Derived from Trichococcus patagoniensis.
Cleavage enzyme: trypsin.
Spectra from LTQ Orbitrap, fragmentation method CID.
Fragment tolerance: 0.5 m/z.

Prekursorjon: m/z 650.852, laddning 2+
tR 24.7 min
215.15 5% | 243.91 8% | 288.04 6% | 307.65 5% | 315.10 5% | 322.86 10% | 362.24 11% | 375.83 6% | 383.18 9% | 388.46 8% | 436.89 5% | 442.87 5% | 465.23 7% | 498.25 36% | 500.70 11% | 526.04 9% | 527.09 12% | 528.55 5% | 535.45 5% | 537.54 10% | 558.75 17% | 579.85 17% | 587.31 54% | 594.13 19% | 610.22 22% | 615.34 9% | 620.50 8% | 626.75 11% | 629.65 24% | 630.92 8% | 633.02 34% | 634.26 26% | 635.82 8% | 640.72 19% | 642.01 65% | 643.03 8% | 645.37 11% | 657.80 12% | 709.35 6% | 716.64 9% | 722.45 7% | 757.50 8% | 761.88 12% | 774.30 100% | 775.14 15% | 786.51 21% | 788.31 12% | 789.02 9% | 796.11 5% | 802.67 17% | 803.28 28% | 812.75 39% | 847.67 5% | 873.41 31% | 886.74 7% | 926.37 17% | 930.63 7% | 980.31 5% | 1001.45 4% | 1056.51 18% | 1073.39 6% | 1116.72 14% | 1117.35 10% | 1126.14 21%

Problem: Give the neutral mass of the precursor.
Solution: 1299.689 Da = 2 × (m/z − 1.00728).

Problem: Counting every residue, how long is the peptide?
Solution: The peptide is 11 residues long.

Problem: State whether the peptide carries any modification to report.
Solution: The answer is yes: oxidation on M7.

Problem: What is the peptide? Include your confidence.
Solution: LADQVEM[Oxidation]PILR [99%]

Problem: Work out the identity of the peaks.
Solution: {"y2": 288.04, "y3-H2O": 383.18, "y4": 498.25, "b5": 527.09, "y9 2+": 558.75, "y10 2+": 594.13, "precursor-H2O 2+": 642.01, "y5": 645.37, "y6": 774.30, "y6 M+1": 775.14, "b7": 803.28, "y7": 873.41, "y8": 1001.45}

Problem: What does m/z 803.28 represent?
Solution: That's b7 at m/z 803.28, in other words the first 7 residues (LADQVEM), charge 1+.

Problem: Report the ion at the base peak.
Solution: At m/z 774.30: y6, corresponding to the last 6 residues (EMPILR), charge 1+.

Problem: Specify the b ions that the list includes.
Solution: b5 and b7.